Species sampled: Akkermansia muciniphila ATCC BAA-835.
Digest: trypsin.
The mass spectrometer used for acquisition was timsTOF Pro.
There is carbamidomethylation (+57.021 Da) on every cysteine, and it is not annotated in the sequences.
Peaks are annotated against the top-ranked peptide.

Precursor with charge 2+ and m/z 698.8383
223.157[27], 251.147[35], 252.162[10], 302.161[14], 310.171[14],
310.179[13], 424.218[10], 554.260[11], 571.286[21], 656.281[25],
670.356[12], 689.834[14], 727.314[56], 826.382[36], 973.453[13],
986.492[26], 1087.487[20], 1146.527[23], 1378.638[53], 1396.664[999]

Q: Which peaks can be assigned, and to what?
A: 223.157: a2; 251.147: b2; 310.179: y2; 424.218: y3; 554.260: y4-NH3; 571.286: y4; 656.281: b6; 670.356: y5; 689.834: precursor-H2O++; 727.314: b7; 826.382: b8; 973.453: b9; 986.492: y9; 1087.487: b10; 1146.527: y10; 1396.664: precursor

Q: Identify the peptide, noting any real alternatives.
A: HLCSSAAVFNYK (99%)

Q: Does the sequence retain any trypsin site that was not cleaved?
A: The peptide contains none.

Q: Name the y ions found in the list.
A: y2, y3, y4, y5, y9 and y10.

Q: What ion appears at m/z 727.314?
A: m/z 727.314 is b7: the first 7 residues (HLCSSAA), charge 1+.